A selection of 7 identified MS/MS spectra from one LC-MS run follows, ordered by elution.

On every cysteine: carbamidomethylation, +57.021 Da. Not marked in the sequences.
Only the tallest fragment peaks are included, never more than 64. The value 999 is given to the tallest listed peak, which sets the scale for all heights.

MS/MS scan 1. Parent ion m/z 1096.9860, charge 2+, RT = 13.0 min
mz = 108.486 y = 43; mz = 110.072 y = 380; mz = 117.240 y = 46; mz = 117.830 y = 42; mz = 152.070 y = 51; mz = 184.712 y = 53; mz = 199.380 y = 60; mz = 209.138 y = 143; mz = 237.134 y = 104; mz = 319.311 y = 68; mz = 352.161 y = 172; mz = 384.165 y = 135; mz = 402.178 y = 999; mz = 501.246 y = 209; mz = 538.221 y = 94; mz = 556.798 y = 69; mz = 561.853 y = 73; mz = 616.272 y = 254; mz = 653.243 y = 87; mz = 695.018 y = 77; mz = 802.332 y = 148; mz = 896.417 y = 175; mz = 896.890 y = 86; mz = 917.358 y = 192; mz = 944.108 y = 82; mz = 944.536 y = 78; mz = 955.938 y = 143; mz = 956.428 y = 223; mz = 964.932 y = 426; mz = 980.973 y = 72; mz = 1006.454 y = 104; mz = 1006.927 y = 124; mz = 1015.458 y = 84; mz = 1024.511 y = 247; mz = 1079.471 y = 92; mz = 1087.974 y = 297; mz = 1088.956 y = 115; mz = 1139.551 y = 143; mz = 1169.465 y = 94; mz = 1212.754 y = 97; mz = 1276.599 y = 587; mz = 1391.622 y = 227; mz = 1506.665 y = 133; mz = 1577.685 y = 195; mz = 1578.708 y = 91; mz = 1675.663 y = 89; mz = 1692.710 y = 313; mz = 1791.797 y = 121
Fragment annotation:
m/z 1024.511: y8
m/z 1139.551: y9 +D
m/z 1276.599: y10 +H
m/z 1391.622: y11 +D
m/z 1506.665: y12 +N(deam)
m/z 1577.685: y13 +A
m/z 1692.710: y14 +D
m/z 1791.797: y15 +V
m/z 964.932: y16++ +H
m/z 402.178: b3 +TYH
m/z 501.246: b4 +V
m/z 616.272: b5 +D
m/z 802.332: b7 +AN(deam)
m/z 917.358: b8 +D
m/z 1169.465: b10 +HD
m/z 1006.454: b17++
m/z 1675.663: y14-NH3
m/z 955.938: y16-H2O++
m/z 956.428: y16-NH3++
m/z 384.165: b3-H2O
m/z 1087.974: p-H2O++
m/z 209.138: int HV-CO
m/z 237.134: int HV
m/z 352.161: int HVD
m/z 110.072: immonium H
Possible identities:
1. TYHVDAN(deam)DHDQSRKSQQY (confidence 0.99)
Chemical formula: C91H133N29O35
Bond coverage: 10 of 17
Observed mass: 2191.957 Da

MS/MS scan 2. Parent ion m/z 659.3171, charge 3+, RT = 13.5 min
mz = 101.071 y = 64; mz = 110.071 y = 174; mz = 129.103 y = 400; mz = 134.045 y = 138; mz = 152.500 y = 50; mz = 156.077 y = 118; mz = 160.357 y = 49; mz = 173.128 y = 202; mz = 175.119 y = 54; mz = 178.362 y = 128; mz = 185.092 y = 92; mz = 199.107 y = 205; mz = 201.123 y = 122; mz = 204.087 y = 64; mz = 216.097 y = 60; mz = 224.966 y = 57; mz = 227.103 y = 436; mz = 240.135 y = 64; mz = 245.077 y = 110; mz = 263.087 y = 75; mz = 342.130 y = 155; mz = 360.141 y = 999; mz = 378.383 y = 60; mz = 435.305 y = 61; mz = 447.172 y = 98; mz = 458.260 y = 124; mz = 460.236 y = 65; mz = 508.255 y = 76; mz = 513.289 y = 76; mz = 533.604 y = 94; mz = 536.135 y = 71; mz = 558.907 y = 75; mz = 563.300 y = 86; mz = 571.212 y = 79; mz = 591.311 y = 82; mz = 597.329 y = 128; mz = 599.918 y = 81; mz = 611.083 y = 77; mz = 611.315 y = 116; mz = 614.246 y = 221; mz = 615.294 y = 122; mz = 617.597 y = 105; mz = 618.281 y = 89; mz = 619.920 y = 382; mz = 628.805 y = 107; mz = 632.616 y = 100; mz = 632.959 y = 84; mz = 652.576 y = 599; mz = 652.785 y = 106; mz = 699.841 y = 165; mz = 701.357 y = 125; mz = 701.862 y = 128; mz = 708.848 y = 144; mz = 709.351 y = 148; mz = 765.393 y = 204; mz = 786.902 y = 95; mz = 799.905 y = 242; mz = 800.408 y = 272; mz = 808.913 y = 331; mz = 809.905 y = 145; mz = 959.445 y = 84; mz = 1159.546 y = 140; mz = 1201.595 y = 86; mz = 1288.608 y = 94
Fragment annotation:
m/z 134.045: y1 +D
m/z 263.087: y2 +E
m/z 360.141: y3 +P
m/z 447.172: y4 +S
m/z 201.123: b2 +TV
m/z 458.260: b4 +KE
m/z 701.357: b12++
m/z 765.393: b13++ +Q
m/z 808.913: b14++ +S
m/z 245.077: y2-H2O
m/z 342.130: y3-H2O
m/z 799.905: b14-H2O++
m/z 173.128: a2
m/z 101.071: immonium Q
m/z 701.862: b12++ iso1
m/z 800.408: b14-H2O++ iso1
Possible identities:
1. TVKETVCPRTTQQSPED (confidence 0.90)
Chemical formula: C80H134N24O32S
Bond coverage: 7 of 16
Observed mass: 1974.929 Da
Peptide ends: one end was not made by the enzyme

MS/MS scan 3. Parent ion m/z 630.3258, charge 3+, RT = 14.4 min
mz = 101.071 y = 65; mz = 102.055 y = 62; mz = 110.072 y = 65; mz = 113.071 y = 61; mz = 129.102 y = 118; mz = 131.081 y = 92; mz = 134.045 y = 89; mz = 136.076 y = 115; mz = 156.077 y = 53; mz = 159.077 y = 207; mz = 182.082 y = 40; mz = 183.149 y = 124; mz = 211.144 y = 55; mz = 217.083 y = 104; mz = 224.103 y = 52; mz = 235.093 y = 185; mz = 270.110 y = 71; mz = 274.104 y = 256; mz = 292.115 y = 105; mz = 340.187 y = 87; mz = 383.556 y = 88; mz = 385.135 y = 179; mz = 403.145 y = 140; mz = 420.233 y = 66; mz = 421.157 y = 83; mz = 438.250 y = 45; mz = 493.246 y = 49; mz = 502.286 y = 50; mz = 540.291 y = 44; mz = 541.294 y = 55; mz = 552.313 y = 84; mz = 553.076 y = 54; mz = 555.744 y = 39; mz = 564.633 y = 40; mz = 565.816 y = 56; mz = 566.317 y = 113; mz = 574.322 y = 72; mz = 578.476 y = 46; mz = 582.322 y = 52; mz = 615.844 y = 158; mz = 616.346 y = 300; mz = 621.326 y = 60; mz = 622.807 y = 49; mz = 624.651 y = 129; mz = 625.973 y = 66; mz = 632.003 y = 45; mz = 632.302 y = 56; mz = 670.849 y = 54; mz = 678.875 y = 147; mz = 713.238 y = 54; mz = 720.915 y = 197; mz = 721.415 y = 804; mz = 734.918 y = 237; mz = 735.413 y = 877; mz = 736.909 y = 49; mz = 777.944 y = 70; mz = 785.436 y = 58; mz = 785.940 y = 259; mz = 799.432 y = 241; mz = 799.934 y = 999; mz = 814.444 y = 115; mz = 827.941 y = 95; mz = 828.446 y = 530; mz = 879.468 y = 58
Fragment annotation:
m/z 134.045: y1 +D
m/z 235.093: y2 +T
m/z 292.115: y3 +G
m/z 421.157: y4 +E
m/z 565.816: b10++
m/z 734.918: b13++ +QPI
m/z 799.432: b14++ +E
m/z 827.941: b15++ +G
m/z 217.083: y2-H2O
m/z 274.104: y3-H2O
m/z 403.145: y4-H2O
m/z 621.326: b11-NH3++
m/z 624.651: p-NH3+++
m/z 101.071: immonium Q
m/z 102.055: immonium E
Possible identities:
1. VRGPRPPNQQQPIEGTD (confidence 0.90)
Chemical formula: C79H129N27O27
Bond coverage: 5 of 16
Observed mass: 1887.956 Da
Peptide ends: one end was not made by the enzyme

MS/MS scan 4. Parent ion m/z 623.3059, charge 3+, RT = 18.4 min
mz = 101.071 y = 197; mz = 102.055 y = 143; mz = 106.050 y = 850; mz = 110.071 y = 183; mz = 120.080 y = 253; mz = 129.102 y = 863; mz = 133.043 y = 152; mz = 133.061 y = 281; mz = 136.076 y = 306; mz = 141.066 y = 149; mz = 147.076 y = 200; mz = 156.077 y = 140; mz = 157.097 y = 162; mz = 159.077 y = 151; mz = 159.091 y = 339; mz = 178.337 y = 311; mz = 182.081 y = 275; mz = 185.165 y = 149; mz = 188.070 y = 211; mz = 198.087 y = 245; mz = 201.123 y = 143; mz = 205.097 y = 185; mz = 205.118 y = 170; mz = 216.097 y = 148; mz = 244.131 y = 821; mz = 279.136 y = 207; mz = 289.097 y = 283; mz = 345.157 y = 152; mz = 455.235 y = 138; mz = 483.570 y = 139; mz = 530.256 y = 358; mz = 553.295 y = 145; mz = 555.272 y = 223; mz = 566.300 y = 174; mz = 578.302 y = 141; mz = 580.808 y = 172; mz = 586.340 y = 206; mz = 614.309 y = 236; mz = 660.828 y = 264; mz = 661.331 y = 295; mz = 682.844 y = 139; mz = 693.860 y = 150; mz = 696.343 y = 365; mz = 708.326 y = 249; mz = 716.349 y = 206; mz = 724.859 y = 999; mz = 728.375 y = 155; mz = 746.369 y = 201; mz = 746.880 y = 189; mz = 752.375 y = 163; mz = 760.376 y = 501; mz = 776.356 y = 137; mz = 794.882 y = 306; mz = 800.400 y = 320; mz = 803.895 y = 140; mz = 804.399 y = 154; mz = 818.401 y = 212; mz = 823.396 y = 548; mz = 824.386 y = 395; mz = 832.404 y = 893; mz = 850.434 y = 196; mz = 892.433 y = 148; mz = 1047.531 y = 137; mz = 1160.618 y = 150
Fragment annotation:
m/z 106.050: y1 +S
m/z 205.118: y2 +V
m/z 345.157: b3 +WGT
m/z 586.340: b5 +KI
m/z 1047.531: b9
m/z 1160.618: b10 +I
m/z 580.808: b10++
m/z 660.828: b11++ +C
m/z 696.343: b12++ +A
m/z 724.859: b13++ +G
m/z 760.376: b14++ +A
m/z 803.895: b15++ +S
m/z 832.404: b16++ +G
m/z 244.131: y3-H2O
m/z 530.256: y7-H2O
m/z 804.399: y16-NH3++
m/z 716.349: b13-NH3++
m/z 794.882: b15-H2O++
m/z 823.396: b16-H2O++
m/z 129.102: int GV-CO
m/z 141.066: int GT-H2O
m/z 157.097: int GV
m/z 159.077: int GT
m/z 198.087: int GAS-H2O
m/z 216.097: int GAS
m/z 289.097: int CAG
m/z 133.043: immonium C(cam)
m/z 159.091: immonium W
m/z 661.331: b11++ iso1
Possible identities:
1. WGTKIKDAM(ox)ICAGASGVS (confidence 0.99)
Chemical formula: C79H130N22O26S2
Bond coverage: 11 of 17
Observed mass: 1866.896 Da
Peptide ends: one end was not made by the enzyme

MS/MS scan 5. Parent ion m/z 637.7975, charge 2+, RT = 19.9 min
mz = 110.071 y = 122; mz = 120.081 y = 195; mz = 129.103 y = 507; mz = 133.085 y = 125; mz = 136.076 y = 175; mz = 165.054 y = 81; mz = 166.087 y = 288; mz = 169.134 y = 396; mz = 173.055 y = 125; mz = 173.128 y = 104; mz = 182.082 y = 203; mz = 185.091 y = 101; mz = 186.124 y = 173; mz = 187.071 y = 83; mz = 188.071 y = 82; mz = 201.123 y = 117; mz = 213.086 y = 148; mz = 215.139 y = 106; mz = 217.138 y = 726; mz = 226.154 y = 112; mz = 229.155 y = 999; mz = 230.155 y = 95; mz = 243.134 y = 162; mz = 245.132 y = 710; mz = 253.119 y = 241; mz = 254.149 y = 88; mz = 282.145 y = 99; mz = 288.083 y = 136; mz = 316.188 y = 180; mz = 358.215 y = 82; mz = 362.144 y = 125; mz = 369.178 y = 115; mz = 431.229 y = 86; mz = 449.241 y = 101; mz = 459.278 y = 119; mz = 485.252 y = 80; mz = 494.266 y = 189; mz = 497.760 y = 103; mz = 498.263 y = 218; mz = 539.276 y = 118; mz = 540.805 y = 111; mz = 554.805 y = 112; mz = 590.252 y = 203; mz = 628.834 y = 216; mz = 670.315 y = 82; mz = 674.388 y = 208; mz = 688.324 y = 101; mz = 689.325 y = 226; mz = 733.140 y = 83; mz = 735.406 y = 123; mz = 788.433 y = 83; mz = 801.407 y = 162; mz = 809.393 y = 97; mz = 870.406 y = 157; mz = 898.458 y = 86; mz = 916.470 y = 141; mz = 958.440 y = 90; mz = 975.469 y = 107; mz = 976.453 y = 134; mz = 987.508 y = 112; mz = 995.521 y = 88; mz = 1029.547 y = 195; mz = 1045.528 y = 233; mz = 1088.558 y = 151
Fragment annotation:
m/z 166.087: y1 +F
m/z 253.119: y2 +S
m/z 449.241: y4 +PV
m/z 674.388: y6 +PK
m/z 987.508: y9 +PDT
m/z 494.266: y9++
m/z 173.055: b2 +DG
m/z 288.083: b3 +D
m/z 431.229: y4-H2O
m/z 485.252: y9-H2O++
m/z 120.081: immonium F
Possible identities:
1. DGDPDTPKPVSF (confidence 0.99)
Chemical formula: C56H83N13O21
Bond coverage: 6 of 11
Observed mass: 1273.580 Da
Peptide ends: one end was not made by the enzyme

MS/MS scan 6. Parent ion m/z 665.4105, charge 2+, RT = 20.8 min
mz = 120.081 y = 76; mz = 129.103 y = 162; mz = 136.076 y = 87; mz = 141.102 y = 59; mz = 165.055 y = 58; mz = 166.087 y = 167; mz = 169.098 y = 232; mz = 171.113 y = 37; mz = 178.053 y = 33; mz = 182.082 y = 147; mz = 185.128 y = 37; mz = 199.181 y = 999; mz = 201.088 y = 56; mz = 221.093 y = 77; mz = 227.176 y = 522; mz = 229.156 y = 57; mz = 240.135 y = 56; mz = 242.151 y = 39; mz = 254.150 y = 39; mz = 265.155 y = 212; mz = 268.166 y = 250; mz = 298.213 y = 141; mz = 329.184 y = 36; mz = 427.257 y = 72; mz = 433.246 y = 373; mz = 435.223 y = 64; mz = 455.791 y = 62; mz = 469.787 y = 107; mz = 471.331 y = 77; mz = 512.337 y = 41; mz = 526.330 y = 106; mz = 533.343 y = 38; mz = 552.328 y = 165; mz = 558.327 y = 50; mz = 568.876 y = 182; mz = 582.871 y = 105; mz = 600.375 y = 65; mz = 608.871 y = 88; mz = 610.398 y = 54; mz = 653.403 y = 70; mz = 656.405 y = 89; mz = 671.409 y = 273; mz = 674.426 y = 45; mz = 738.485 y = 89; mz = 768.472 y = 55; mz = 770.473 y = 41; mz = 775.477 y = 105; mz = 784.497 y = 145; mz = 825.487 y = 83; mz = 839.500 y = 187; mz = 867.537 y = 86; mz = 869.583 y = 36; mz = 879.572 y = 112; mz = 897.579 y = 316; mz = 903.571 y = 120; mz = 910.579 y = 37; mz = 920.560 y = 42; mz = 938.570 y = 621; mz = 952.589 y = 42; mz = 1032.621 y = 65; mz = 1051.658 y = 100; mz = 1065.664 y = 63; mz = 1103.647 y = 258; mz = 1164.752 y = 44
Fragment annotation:
m/z 166.087: y1 +F
m/z 265.155: y2 +V
m/z 433.246: y4 +PA
m/z 674.426: y6 +KI
m/z 775.477: y7 +T
m/z 903.571: y8 +K
m/z 1032.621: y9 +E
m/z 1103.647: y10 +A
m/z 552.328: y10++
m/z 608.871: y11++ +I
m/z 227.176: b2 +II
m/z 298.213: b3 +A
m/z 427.257: b4 +E
m/z 656.405: b6 +KT
m/z 784.497: b7 +K
m/z 897.579: b8 +I
m/z 1065.664: b10 +PA
m/z 533.343: b10++
m/z 582.871: b11++ +V
m/z 879.572: b8-H2O
m/z 199.181: a2
m/z 869.583: a8
m/z 141.102: int PA-CO
m/z 169.098: int PA
m/z 171.113: int AV
m/z 185.128: int IA
m/z 201.088: int AE
m/z 268.166: int PAV
m/z 329.184: int AEK
m/z 471.331: int KTKI
m/z 120.081: immonium F
Possible identities:
1. IIAEKTKIPAVF (confidence 0.99)
Chemical formula: C64H108N14O16
Bond coverage: 10 of 11
Observed mass: 1328.806 Da
Peptide ends: one end was not made by the enzyme

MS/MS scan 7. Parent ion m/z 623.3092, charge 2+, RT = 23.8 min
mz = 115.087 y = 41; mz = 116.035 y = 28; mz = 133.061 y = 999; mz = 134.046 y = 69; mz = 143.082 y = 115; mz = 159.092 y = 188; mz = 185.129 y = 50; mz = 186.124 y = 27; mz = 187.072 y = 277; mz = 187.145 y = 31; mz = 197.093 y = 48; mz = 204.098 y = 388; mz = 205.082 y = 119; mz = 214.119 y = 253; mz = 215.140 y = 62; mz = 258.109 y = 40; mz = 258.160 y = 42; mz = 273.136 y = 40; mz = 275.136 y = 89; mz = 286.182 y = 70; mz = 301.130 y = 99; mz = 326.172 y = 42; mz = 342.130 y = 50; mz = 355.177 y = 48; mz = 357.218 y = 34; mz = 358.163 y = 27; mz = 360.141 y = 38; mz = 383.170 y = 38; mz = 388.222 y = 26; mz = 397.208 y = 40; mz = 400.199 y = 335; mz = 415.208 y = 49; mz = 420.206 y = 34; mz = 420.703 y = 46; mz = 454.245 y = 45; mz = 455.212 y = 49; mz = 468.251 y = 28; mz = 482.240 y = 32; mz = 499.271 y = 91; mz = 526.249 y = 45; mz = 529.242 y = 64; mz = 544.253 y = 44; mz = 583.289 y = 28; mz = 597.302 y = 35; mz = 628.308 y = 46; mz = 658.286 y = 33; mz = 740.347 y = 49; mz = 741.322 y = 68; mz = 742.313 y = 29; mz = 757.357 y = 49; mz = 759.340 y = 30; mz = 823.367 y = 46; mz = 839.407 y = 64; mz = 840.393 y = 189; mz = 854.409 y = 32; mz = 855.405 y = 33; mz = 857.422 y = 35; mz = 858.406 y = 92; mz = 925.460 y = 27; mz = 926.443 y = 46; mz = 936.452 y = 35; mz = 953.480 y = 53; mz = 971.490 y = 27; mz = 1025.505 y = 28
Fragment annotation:
m/z 204.098: y2 +QG
m/z 275.136: y3 +A
m/z 388.222: y4 +L
m/z 628.308: b5
m/z 858.406: b7 +TE
m/z 971.490: b8 +L
m/z 187.072: y2-NH3
m/z 258.109: y3-NH3
m/z 840.393: b7-H2O
m/z 953.480: b8-H2O
m/z 1025.505: b9-NH3
m/z 159.092: immonium W
Possible identities:
1. WAQEITELAQG (confidence 0.90)
Chemical formula: C55H84N14O19
Bond coverage: 4 of 10
Observed mass: 1244.604 Da

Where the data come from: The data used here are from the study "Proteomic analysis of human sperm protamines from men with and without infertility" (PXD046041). The sample was sourced from Homo sapiens. Sample conditions: material: sperm; extract: acid-extracted protamines, gel bands of protamine 1 and 2. The protease here was chymotrypsin. Instrument of acquisition: Orbitrap Fusion Lumos.